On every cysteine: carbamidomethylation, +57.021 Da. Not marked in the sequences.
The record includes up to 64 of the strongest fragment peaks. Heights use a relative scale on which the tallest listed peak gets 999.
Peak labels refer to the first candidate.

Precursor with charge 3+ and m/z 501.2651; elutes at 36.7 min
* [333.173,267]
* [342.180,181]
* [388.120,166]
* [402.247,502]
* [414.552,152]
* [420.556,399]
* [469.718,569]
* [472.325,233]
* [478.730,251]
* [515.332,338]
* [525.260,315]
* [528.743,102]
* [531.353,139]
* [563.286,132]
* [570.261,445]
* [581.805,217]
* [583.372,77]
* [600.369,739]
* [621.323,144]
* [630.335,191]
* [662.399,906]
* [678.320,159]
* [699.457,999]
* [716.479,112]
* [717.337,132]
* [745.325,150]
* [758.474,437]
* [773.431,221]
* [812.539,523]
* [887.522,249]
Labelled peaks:
402.247	y3+ +LNR
515.332	y4+ +I
662.399	y5+ +F
525.260	y8++ +PHE[Cation:Al]
581.805	y9++ +L
630.335	y10++ +P
420.556	y10+++
621.323	y10-H2O++
388.120	internal PHE[Cation:Al]
745.325	internal PLPHE[Cation:Al]F
Proposed peptide: EIPLPHEFILNR plus an aluminium ion in place of three protons (+23.958 Da), site not determined
Probability correct: 90%

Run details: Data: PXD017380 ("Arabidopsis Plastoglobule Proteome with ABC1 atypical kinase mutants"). Taxonomy: Arabidopsis thaliana. Recorded for this sample: strain: Col-0; time: 2.5 weeks growth; medium: soil, 16 hour photoperiod. Proteins were digested with trypsin. What were the spectra measured on? Q Exactive.